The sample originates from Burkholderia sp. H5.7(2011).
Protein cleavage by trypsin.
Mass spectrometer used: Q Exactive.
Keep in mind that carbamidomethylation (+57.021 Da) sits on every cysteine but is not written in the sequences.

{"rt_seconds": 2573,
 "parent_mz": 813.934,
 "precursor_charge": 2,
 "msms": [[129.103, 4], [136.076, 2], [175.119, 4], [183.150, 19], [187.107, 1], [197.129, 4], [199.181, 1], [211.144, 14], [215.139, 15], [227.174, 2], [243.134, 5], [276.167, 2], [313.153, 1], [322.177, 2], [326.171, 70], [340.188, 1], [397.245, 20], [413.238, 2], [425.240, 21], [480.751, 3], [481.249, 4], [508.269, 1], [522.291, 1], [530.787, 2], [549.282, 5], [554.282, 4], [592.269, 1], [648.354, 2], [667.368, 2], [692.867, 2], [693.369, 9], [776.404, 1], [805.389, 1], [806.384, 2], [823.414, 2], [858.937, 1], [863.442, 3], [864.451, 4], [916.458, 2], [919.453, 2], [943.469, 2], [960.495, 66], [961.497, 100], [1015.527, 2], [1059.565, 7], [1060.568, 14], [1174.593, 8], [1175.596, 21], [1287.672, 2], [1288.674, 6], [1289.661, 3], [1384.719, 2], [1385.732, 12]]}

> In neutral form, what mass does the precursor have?
It comes to 1625.853 Da, via (m/z − 1.00728) × 2.

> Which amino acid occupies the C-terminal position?
It is arginine (R).

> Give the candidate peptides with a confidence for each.
EIPLDVPSQVCITR
Confidence: 0.99

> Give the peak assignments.
ion	m/z
y1 +R	175.119
y2 +T	276.167
y4 +CI	549.282
y5 +V	648.354
y6 +Q	776.404
y7 +S	863.442
y8 +P	960.495
y8++	480.751
y9 +V	1059.565
y10 +D	1174.593
y11 +L	1287.672
y12 +P	1384.719
y12++	692.867
b2 +EI	243.134
b3 +P	340.188
b6 +LDV	667.368
y8-NH3	943.469
b3-H2O	322.177
b9-H2O	961.497
b10-H2O	1060.568
a2	215.139
int(IP-CO)	183.150
int(VP)	197.129
int(IP)	211.144
int(PSQ)	313.153
int(PLD)	326.171
int(PLDV)	425.240
int(PLDVP)	522.291

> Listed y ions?
y1, y2, y4, y5, y6, y7, y8, y9, y10, y11 and y12.

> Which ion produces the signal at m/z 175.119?
m/z 175.119: y1, the last residue (R), charge 1+.

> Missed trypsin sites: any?
Zero missed sites.